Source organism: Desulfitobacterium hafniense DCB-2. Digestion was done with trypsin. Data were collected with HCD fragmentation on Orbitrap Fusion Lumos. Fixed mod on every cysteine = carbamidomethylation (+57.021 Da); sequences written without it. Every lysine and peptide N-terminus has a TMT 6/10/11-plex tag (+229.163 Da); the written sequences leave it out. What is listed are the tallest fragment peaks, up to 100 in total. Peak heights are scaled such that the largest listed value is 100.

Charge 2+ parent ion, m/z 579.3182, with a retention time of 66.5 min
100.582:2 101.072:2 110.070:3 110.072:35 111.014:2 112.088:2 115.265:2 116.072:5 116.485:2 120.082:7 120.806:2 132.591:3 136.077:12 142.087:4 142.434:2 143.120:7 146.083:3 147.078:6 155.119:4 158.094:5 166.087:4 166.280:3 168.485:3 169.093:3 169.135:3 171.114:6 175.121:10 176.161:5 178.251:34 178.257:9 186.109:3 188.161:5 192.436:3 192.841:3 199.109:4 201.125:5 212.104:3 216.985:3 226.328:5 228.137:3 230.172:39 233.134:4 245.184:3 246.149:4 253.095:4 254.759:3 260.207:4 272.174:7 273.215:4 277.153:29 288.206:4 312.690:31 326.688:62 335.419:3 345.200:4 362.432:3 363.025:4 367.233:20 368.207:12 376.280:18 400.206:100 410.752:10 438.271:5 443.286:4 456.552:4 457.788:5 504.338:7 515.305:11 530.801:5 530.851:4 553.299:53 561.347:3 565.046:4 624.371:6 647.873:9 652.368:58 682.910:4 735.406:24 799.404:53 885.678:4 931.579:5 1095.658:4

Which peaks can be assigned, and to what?
147.08: y(2) +AG; 246.15: y(3) +V; 367.23: b(1) +H; 438.27: b(2) +A; 553.30: b(3) +D; 652.37: b(4) +V; 326.69: b(4)^2; 799.40: b(5) +M(+15.99); 400.21: b(5)^2; 228.14: y(3)-18; 735.41: b(5)-64; 624.37: a(4); 143.12: internal VA-28; 171.11: internal VA; 110.07: immonium H; 230.17: whole tag

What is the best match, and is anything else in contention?
HADVM(+15.99)IVAG 0.99

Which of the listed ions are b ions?
b1, b2, b3, b4 and b5.

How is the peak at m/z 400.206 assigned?
m/z 400.206 is labelled b(5)^2, which refers to the first 5 residues (HADVM), charge 2+.

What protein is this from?
NADH-quinone oxidoreductase subunit B (nuoB, B8FRK6), residues 75 to 83.

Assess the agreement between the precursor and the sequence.
Theoretical m/z 579.3129; mass error +9.1 ppm.